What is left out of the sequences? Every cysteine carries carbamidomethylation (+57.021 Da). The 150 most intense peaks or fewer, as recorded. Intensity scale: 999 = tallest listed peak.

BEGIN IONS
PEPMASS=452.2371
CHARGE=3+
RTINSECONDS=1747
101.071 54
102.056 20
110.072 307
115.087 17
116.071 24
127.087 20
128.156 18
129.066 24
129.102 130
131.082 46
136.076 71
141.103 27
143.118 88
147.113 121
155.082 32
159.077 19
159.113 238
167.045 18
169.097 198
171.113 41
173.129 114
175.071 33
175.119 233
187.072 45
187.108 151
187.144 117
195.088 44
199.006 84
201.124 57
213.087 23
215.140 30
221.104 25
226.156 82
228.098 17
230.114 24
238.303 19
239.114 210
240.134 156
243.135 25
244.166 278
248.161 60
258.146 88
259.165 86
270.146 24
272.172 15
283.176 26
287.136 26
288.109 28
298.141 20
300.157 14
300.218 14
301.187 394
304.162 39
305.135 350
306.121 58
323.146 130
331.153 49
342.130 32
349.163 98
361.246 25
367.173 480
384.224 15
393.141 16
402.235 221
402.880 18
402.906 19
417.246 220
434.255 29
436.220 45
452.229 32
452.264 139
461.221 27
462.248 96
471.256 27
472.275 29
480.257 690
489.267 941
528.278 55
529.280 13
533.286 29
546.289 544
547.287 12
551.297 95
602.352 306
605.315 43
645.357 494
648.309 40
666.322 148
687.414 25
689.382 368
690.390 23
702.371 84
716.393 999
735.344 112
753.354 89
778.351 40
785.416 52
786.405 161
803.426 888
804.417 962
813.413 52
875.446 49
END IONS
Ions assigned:
147.11 → y_1 +K
244.17 → y_2 +P
301.19 → y_3 +G
402.24 → y_4 +T
489.27 → y_5 +S
602.35 → y_6 +L
689.38 → y_7 +S
804.42 → y_8 +D
875.45 → y_9 +A
239.11 → b_2 +HT
367.17 → b_3 +Q
480.26 → b_4 +L
551.30 → b_5 +A
666.32 → b_6 +D
753.35 → b_7 +S
129.10 → y_1-H2O
226.16 → y_2-H2O
283.18 → y_3-H2O
384.22 → y_4-H2O
471.26 → y_5-H2O
786.41 → y_8-H2O
221.10 → b_2-H2O
349.16 → b_3-H2O
462.25 → b_4-H2O
533.29 → b_5-H2O
648.31 → b_6-H2O
735.34 → b_7-H2O
452.26 → a_4
127.09 → internal-GP-CO
131.08 → internal-TG-CO
155.08 → internal-GP
159.08 → internal-TG
173.13 → internal-SL-CO
187.07 → internal-AD
201.12 → internal-SL
230.11 → internal-TQ
300.16 → internal-LAD
101.07 → imm(Q)
110.07 → imm(H)
690.39 → y_7 13C
Hits:
* HTQLADSLSTGPK 99%
Modifications: none; Formula: C57H95N17O21; Bonds covered: 11 of 12

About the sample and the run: Organism(s): Schistosoma mansoni. Experimental condition: material: esophageal fragment; time: adult, 45 days after mouse infection. The protease used was trypsin.